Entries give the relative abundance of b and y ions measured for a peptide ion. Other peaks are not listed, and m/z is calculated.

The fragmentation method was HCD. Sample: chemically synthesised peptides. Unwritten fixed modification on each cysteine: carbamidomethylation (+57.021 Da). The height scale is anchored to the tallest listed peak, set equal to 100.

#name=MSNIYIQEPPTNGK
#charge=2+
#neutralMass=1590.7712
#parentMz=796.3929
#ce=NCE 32
|m/z|Abund|annotation|
|---|---|---|
|147.113|1|y1|
|204.134|4|y2|
|219.080|4|b2|
|318.177|4|y3|
|333.123|27|b3|
|419.225|3|y4|
|446.207|11|b4|
|516.278|8|y5|
|609.270|5|b5|
|613.330|100|y6|
|742.373|8|y7|
|870.432|10|y8|
|979.455|1|b8|
|983.516|17|y9|
|1146.579|22|y10|
|1259.663|3|y11|

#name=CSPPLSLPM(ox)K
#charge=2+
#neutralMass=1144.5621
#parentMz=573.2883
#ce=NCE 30
|m/z|Abund|annotation|
|---|---|---|
|147.113|3|y1|
|248.070|14|b2|
|294.148|1|y2|
|345.123|3|b3|
|391.201|15|y3|
|401.231|11|y7++|
|449.757|100|y8++|
|493.273|1|y9++|
|504.285|2|y4|
|555.260|1|b5|
|591.317|5|y5|
|704.401|3|y6|
|755.376|1|b7|
|801.454|16|y7|
|898.507|32|y8|
|985.539|1|y9|

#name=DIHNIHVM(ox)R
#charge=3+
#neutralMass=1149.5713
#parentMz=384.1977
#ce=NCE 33
|m/z|Abund|annotation|
|---|---|---|
|175.119|100|y1|
|229.118|6|b2|
|279.644|20|y4++|
|322.154|16|y2|
|336.187|4|y5++|
|365.685|9|b6++|
|366.177|31|b3|
|421.223|45|y3|
|461.737|27|y7++|
|480.220|39|b4|
|558.282|25|y4|
|593.304|14|b5|
|671.366|15|y5|
|785.409|16|y6|

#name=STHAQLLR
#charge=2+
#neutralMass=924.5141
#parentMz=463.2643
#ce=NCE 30
|m/z|Abund|annotation|
|---|---|---|
|175.119|20|y1|
|189.087|5|b2|
|288.203|6|y2|
|326.146|11|b3|
|369.224|100|y6++|
|397.183|7|b4|
|401.287|7|y3|
|419.748|11|y7++|
|525.242|2|b5|
|529.346|27|y4|
|600.383|82|y5|
|638.326|3|b6|
|737.442|25|y6|

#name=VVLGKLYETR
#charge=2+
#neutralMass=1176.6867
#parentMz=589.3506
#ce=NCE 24
|m/z|Abund|annotation|
|---|---|---|
|175.119|3|y1|
|199.144|38|b2|
|276.167|31|y2|
|312.228|8|b3|
|369.250|4|b4|
|405.209|3|y3|
|405.229|2|y6++|
|433.740|11|y7++|
|490.282|100|y8++|
|497.345|5|b5|
|539.816|22|y9++|
|568.273|17|y4|
|610.429|8|b6|
|681.357|26|y5|
|773.492|2|b7|
|809.452|8|y6|
|866.473|29|y7|
|902.535|13|b8|
|979.557|32|y8|
|1003.582|1|b9|
|1078.625|1|y9|

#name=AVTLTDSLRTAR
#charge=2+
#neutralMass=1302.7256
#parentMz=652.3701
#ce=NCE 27
|m/z|Abund|annotation|
|---|---|---|
|171.113|13|b2|
|175.119|25|y1|
|246.156|3|y2|
|272.160|14|b3|
|347.204|8|y3|
|352.214|100|y6++|
|486.292|8|b5|
|516.793|4|y9++|
|567.317|26|y10++|
|601.319|10|b6|
|703.421|24|y6|
|818.448|8|y7|
|919.496|4|y8|
|957.536|3|b9|
|1129.621|25|b11|

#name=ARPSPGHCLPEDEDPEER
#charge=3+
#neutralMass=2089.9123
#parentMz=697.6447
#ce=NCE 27
|m/z|Abund|annotation|
|---|---|---|
|175.119|6|y1|
|228.146|6|b2|
|304.162|9|y2|
|352.185|14|b7++|
|432.201|84|b8++|
|433.204|13|y3|
|488.743|97|b9++|
|530.257|56|y4|
|537.269|5|b10++|
|558.228|51|y9++|
|566.305|7|b6|
|601.790|5|b11++|
|614.770|5|y10++|
|645.284|6|y5|
|659.304|12|b12++|
|703.363|13|b7|
|723.825|6|b13++|
|774.326|6|y6|
|781.339|36|b14++|
|863.394|5|b8|
|889.353|10|y7|
|894.386|6|b16++|
|932.394|8|y16++|
|958.908|2|b17++|
|976.478|25|b9|
|1018.396|6|y8|
|1115.449|100|y9|
|1228.533|7|y10|
|1388.563|4|y11|

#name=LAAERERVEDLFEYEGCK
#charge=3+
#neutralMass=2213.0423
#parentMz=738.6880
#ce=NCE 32
|m/z|Abund|annotation|
|---|---|---|
|147.113|34|y1|
|185.128|10|b2|
|307.143|24|y2|
|364.165|45|y3|
|413.730|5|b7++|
|493.208|9|y4|
|527.786|10|b9++|
|585.299|100|b10++|
|641.841|12|b11++|
|656.271|15|y5|
|670.352|8|b6|
|715.375|20|b12++|
|772.856|3|y12++|
|779.897|79|b13++|
|785.313|7|y6|
|861.428|35|b14++|
|915.428|3|y14++|
|925.950|75|b15++|
|932.382|9|y7|
|954.460|63|b16++|
|1034.476|26|b17++|
|1045.466|15|y8|
|1160.493|4|y9|

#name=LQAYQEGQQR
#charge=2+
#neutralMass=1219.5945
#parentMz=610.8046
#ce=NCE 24
|m/z|Abund|annotation|
|---|---|---|
|175.119|3|y1|
|242.150|62|b2|
|303.178|4|y2|
|313.187|28|b3|
|373.183|1|y6++|
|431.236|3|y3|
|454.715|1|y7++|
|476.250|7|b4|
|488.258|17|y4|
|490.233|4|y8++|
|554.263|12|y9++|
|604.309|4|b5|
|617.300|20|y5|
|733.352|4|b6|
|745.359|26|y6|
|790.373|1|b7|
|908.422|34|y7|
|918.432|2|b8|
|979.459|100|y8|
|1046.490|2|b9|
|1107.518|1|y9|

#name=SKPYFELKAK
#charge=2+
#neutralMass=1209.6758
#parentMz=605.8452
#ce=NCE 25
|m/z|Abund|annotation|
|---|---|---|
|147.113|3|y1|
|216.134|47|b2|
|218.150|4|y2|
|313.187|1|b3|
|346.245|2|y3|
|368.224|1|y6++|
|449.755|1|y7++|
|459.329|3|y4|
|476.250|1|b4|
|497.274|1|b8++|
|498.282|79|y8++|
|532.792|1|b9++|
|562.329|3|y9++|
|588.372|2|y5|
|623.319|1|b5|
|735.440|8|y6|
|752.361|1|b6|
|865.445|1|b7|
|898.503|6|y7|
|993.540|2|b8|
|995.556|100|y8|
|1064.578|1|b9|

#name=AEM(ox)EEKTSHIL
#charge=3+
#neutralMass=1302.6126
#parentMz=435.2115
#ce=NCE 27
|m/z|Abund|annotation|
|---|---|---|
|132.102|20|y1|
|201.087|37|b2|
|245.186|23|y2|
|348.122|7|b3|
|349.713|4|y6++|
|382.245|4|y3|
|469.277|8|y4|
|477.165|5|b4|
|478.756|7|y8++|
|530.224|30|b9++|
|552.274|100|y9++|
|570.325|14|y5|
|586.766|5|b10++|
|606.208|4|b5|
|616.795|68|y10++|
|827.462|7|y7|
|922.382|5|b8|
|956.505|4|y8|